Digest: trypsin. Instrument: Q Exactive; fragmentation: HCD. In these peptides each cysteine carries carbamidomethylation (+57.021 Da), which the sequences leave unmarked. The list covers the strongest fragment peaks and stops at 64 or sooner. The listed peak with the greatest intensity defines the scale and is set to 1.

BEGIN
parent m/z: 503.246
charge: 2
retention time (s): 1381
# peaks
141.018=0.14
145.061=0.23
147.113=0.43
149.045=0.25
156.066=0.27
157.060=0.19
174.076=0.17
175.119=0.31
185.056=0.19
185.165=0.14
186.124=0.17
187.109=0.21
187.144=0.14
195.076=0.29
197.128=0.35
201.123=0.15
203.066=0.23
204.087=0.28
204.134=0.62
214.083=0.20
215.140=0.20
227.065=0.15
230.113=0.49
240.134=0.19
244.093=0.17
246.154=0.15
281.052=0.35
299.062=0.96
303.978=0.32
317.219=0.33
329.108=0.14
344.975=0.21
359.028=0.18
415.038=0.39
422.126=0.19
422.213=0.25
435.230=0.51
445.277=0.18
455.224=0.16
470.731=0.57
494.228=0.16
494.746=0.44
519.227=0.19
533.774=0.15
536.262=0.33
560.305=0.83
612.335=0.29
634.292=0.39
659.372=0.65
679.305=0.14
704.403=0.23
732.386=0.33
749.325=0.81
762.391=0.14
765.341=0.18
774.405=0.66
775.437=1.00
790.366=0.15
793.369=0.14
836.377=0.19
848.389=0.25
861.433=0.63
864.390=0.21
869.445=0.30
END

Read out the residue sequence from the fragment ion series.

Precursor m/z 503.246, charge 2+, neutral mass 1004.477 Da.

We read the y series from the C-terminus, starting from water plus a proton (19.018):
y1 147.113: +128.095 = K
y2 204.134: +57.021 = G
y3 317.219: +113.085 = L/I
y4 445.277: +128.058 = Q
y5 560.305: +115.028 = D
y6 659.372: +99.067 = V
y7 774.405: +115.033 = D
y8 861.433: +87.028 = S
Taking the last y ion from MH+ leaves 144.05 = a gap, perhaps G + S

The steps fix (144.05 Da)SDVDQLGK, where a mass stands for residues that they leave open. L is written for L/I.

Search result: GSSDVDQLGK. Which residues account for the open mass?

GS accounts for the 144.05 gap (calc. 144.053).
The peptide's calculated mass is 1004.477 Da.

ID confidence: 99%
Annotation:
* 145.061 = b2
* 147.113 = y1
* 186.124 = y2-18
* 187.109 = y2-17
* 204.134 = y2
* 214.083 = b3-18
* 317.219 = y3
* 329.108 = b4-18
* 422.213 = y8-18(2+)
* 445.277 = y4
* 560.305 = y5
* 659.372 = y6
* 774.405 = y7
* 861.433 = y8